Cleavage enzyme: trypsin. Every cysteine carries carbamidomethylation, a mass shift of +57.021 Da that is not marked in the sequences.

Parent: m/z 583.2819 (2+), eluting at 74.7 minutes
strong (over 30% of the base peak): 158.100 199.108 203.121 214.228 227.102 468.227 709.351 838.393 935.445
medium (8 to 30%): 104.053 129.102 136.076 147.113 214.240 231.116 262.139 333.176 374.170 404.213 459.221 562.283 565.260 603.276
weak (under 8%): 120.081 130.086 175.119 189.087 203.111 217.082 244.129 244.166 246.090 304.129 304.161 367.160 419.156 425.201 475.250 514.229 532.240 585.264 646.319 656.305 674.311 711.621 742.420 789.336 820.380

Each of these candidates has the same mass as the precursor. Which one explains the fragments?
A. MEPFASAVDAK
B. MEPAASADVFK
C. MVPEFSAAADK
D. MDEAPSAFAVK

Candidate C, MVPEFSAAADK.

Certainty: very high
Peak labels:
y1	147.11
y2	262.14
y3	333.18
y4	404.21
y5	475.25
y6	562.28
y7	709.35
y8	838.39
y9	935.45
y9++	468.23
b2	231.12
y1-H2O	129.10
y1-NH3	130.09
y2-H2O	244.13
y8-H2O	820.38
y9-H2O++	459.22
a2	203.12
internal PE-CO	199.11
internal PE	227.10
internal PEF	374.17
internal PEFSA	532.24
internal PEFSAA	603.28
Imm-M	104.05
Imm-F	120.08